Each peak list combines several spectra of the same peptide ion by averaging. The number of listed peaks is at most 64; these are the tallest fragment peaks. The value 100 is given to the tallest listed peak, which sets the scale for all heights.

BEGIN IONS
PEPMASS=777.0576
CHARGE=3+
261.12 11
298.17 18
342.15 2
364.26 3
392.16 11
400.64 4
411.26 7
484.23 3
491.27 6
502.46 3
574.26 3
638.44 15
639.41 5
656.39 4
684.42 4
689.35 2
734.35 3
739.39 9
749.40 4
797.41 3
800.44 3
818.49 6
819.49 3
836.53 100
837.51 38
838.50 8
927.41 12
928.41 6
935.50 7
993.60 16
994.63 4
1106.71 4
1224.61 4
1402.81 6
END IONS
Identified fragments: y6 at 638.44, y7 at 739.39, y8 at 836.53, y9 at 935.50, y14 at 1402.81, b2 at 261.12, b3 at 392.16, b4 at 491.27, b7 at 927.41, b10 at 1224.61, y8-H2O at 818.49, y15-H2O 2+ at 749.40, a3 at 364.26, y6 isotope at 639.41, y8 isotope at 837.51, b7 isotope at 928.41
Ranking: {"MEMVYC[Carbamidomethyl]LPAELGVPTTSSPL[Label:13C(6)]K": 0.99}
Mods: carbamidomethylation on C6 and a heavy SILAC label on L20 | Formula: C96[13C]6H167N23O32S3 | Protein: Arginine repressor (argR, P0A6D0) | Residues: 63-83 | Residues whose order the peaks leave open: M1-E2, Y5-L7, P8-E10, L11-G12, T16-K21

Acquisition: The sample was sourced from Escherichia coli. Ions fragmented via HCD. Fragment tolerance: 0.5 m/z.